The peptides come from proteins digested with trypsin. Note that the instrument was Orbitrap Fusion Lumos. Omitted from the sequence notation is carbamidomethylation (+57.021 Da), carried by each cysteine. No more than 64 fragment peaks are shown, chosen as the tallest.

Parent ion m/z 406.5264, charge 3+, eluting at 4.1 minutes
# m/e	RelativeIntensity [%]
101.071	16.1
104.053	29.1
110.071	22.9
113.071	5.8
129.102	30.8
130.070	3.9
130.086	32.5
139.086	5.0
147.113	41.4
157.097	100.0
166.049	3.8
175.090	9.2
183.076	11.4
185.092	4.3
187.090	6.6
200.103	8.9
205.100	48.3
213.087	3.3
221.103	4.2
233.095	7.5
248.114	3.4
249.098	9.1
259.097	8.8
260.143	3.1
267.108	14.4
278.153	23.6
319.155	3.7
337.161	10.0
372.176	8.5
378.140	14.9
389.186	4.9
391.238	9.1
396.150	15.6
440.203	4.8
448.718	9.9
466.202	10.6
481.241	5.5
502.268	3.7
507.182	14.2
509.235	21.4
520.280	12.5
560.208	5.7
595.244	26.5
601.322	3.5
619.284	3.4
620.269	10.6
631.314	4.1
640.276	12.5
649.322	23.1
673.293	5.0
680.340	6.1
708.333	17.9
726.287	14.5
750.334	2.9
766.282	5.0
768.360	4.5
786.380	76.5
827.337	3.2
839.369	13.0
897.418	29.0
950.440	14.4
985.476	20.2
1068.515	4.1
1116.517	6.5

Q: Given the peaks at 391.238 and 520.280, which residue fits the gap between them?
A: Gap of 129.042 observed, consistent with residue mass 129.043 for glutamate (E).

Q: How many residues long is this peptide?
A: Number of residues: 10.

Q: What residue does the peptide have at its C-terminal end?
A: That is lysine (K).

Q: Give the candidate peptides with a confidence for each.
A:
1. TMAQHEELMK (0.99)

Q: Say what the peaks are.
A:
  147.113 y1
  278.153 y2
  391.238 y3
  520.280 y4
  649.322 y5
  786.380 y6
  985.476 y8
  1116.517 y9
  233.095 b2
  827.337 b7
  129.102 y1-H2O
  130.086 y1-NH3
  260.143 y2-H2O
  502.268 y4-H2O
  631.314 y5-H2O
  897.418 y7-NH3
  448.718 y7-H2O++
  205.100 a2
  200.103 internal AQ
  249.098 internal HE-H2O
  267.108 internal HE
  337.161 internal AQH
  372.176 internal EEL
  378.140 internal HEE-H2O
  396.150 internal HEE
  466.202 internal AQHE
  509.235 internal HEEL
  101.071 imm Q
  104.053 imm M
  110.071 imm H

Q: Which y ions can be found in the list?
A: y1, y2, y3, y4, y5, y6, y8 and y9.

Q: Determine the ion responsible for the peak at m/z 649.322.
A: For m/z 649.322, the assignment is y5: the last 5 residues (EELMK), charge 1+.

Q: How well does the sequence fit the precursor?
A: From the calculated m/z, 406.5266, an error of -0.5 ppm follows.